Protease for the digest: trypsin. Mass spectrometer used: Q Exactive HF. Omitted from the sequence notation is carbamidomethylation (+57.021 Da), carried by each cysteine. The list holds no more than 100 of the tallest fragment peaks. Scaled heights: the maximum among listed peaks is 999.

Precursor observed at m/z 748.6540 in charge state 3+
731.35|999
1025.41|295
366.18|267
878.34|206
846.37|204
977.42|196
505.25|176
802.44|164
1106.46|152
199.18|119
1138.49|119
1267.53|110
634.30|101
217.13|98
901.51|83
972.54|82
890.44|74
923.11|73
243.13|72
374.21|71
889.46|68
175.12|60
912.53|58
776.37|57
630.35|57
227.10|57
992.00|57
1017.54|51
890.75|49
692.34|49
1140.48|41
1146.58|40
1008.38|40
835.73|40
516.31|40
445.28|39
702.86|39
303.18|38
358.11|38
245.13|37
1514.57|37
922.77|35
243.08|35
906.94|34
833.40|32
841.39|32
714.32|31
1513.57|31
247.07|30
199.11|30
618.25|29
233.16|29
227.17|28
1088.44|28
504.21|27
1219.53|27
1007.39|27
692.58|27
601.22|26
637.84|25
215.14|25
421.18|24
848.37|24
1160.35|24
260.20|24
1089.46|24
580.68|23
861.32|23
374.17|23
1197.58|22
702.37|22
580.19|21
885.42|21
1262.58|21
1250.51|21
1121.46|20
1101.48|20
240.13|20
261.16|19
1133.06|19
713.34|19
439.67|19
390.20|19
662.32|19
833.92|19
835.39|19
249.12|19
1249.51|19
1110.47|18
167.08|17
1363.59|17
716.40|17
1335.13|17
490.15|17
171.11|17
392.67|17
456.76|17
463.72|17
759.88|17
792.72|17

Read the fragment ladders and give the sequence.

Since the precursor at m/z 748.6540 has charge 3+, its neutral mass is 2242.940 Da.

y ladder, starting at 19.018 for water plus a proton, read from the C-terminus:
y1 175.12: +156.10 = R
y2 303.18: +128.06 = Q
y3 374.21: +71.03 = A
y4 505.25: +131.04 = M
y5 634.30: +129.05 = E
y6 731.35: +97.05 = P
y7 846.37: +115.02 = D
y8 977.42: +131.05 = M
y9 1106.46: +129.04 = E
y10 1219.53: +113.07 = L/I
Final y -> MH+: 1024.42 = a gap (residues unknown)

Starting from a proton (1.007), the b series reads from the N-terminus:
b ion 504.21: +503.20 = a gap (residues unknown)
b ion 618.25: +114.04 = N
b ion 878.34: +260.09 = a gap that could be E + M
b ion 1025.41: +147.07 = F
b ion 1138.49: +113.08 = L/I
b ion 1267.53: +129.04 = E

That gives [503.20]N[260.09]FLEMDPEMAQR; these steps do not settle the rest. L stands for leucine or isoleucine, which have the same mass.

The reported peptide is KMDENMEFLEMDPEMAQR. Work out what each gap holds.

503.20 Da is KMDE, whose residues add up to 503.205.
260.09 Da is ME, whose residues add up to 260.083.
Whole peptide: calculated 2242.937 Da, measured 2242.940.

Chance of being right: 99%
Annotated peaks:
- y1, 175.12
- internal-PE-CO, 199.11
- internal-LE-CO, 215.14
- internal-PE, 227.10
- internal-FL-CO, 233.16
- internal-LE, 243.13
- internal-MD, 247.07
- internal-FL, 261.16
- y2, 303.18
- y6²⁺, 366.18
- y3, 374.21
- internal-EFL, 390.20
- b7²⁺, 439.67
- b4, 504.21
- y4, 505.25
- b5-NH3, 601.22
- b5, 618.25
- y5, 634.30
- y6-H2O, 713.34
- y6-NH3, 714.32
- y6, 731.35
- y7, 846.37
- b7-NH3, 861.32
- b7, 878.34
- y8, 977.42
- b8-H2O, 1007.39
- b8-NH3, 1008.38
- b8, 1025.41
- y9-H2O, 1088.44
- y9, 1106.46
- b9-NH3, 1121.46
- b9, 1138.49
- y10, 1219.53
- b10-H2O, 1249.51
- b10-NH3, 1250.51
- b10, 1267.53